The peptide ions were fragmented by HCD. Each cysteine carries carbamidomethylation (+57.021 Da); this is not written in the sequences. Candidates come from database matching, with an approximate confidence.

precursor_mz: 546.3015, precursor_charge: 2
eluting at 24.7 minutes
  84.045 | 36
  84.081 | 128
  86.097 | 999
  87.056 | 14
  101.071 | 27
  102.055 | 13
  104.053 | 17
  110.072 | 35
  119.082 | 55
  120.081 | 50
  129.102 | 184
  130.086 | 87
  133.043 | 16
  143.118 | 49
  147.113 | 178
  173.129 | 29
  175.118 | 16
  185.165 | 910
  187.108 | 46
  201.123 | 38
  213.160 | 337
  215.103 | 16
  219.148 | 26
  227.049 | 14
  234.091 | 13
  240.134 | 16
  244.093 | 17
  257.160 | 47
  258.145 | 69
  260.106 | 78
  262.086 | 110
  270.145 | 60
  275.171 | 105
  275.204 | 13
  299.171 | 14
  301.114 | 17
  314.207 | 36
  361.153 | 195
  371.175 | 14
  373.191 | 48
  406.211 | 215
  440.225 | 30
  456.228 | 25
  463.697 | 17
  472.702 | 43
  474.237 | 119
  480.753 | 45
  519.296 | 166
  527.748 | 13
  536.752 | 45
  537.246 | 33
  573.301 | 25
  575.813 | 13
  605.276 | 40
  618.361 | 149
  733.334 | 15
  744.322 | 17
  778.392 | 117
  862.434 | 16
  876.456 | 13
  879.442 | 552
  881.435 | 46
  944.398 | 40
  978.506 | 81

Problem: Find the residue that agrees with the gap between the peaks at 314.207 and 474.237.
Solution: A residue mass of 160.031, that of cysteine (C) with carbamidomethylation, matches the observed gap of 160.030.

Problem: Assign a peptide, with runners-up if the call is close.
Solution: IVTCVIMQK, probability 0.99

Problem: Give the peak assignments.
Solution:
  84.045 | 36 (immonium Q-NH3)
  84.081 | 128 (immonium K-NH3)
  86.097 | 999 (immonium L/I)
  87.056 | 14 (n/a)
  101.071 | 27 (immonium Q)
  102.055 | 13 (n/a)
  104.053 | 17 (immonium M)
  110.072 | 35 (n/a)
  119.082 | 55 (n/a)
  120.081 | 50 (n/a)
  129.102 | 184 (y1-H2O+)
  130.086 | 87 (y1-NH3+)
  133.043 | 16 (immonium C(cam))
  143.118 | 49 (n/a)
  147.113 | 178 (y1+)
  173.129 | 29 (internal VT-CO)
  175.118 | 16 (n/a)
  185.165 | 910 (a2+)
  187.108 | 46 (n/a)
  201.123 | 38 (internal VT)
  213.160 | 337 (b2+)
  215.103 | 16 (n/a)
  219.148 | 26 (n/a)
  227.049 | 14 (n/a)
  234.091 | 13 (internal TC-CO)
  240.134 | 16 (n/a)
  244.093 | 17 (n/a)
  257.160 | 47 (y2-H2O+)
  258.145 | 69 (y2-NH3+)
  260.106 | 78 (internal CV)
  262.086 | 110 (internal TC)
  270.145 | 60 (n/a)
  275.171 | 105 (y2+)
  275.204 | 13 (n/a)
  299.171 | 14 (n/a)
  301.114 | 17 (n/a)
  314.207 | 36 (b3+)
  361.153 | 195 (internal VTC)
  371.175 | 14 (n/a)
  373.191 | 48 (internal CVI)
  406.211 | 215 (y3+)
  440.225 | 30 (y7++)
  456.228 | 25 (b4-H2O+)
  463.697 | 17 (n/a)
  472.702 | 43 (n/a)
  474.237 | 119 (b4+)
  480.753 | 45 (y8-H2O++)
  519.296 | 166 (y4+)
  527.748 | 13 (n/a)
  536.752 | 45 (n/a)
  537.246 | 33 (n/a)
  573.301 | 25 (b5+)
  575.813 | 13 (n/a)
  605.276 | 40 (n/a)
  618.361 | 149 (y5+)
  733.334 | 15 (n/a)
  744.322 | 17 (n/a)
  778.392 | 117 (y6+)
  862.434 | 16 (n/a)
  876.456 | 13 (n/a)
  879.442 | 552 (y7+)
  881.435 | 46 (n/a)
  944.398 | 40 (n/a)
  978.506 | 81 (y8+)

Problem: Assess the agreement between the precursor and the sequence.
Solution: The m/z should be 546.3012 in theory, so the error is +0.5 ppm.

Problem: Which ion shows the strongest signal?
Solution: The peak at m/z 86.097 is assigned to immonium L/I, which represents the immonium ion of leucine or isoleucine.

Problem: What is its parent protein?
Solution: Dynein light chain Tctex-type 1 (DYNLT1, P63172), residues 64 to 72.

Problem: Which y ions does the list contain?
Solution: y1, y2, y3, y4, y5, y6, y7 and y8.